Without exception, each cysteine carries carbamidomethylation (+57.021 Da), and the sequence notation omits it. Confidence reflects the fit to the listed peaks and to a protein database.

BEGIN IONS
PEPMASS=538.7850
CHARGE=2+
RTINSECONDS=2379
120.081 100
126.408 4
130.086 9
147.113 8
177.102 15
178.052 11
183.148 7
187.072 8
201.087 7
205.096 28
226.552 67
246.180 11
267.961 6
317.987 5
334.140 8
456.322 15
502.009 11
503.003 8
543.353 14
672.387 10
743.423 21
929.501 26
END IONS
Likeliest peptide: FGEAESPIVK
Reliability: confident
Also possible: none
Modifications: none
Molecular formula: C49H77N11O16
Calculated monoisotopic mass: 1075.5550 Da
Precursor error: +0.4 ppm
Explained intensity: 70%
Organism: Fervidobacterium changbaicum
Fragment ions: 147.113: y1; 246.180: y2; 456.322: y4; 543.353: y5; 672.387: y6; 743.423: y7; 929.501: y9; 205.096: b2; 334.140: b3; 130.086: y1-17; 177.102: a2; 187.072: internal GE; 201.087: internal EA; 120.081: imm(F)

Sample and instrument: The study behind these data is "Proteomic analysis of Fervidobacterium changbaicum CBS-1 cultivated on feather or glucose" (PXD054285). Sample origin: Fervidobacterium changbaicum. Recorded for this sample: strain: CBS-1; genome: CP026721. The peptides result from digestion with trypsin. Data acquired on Orbitrap Exploris 480.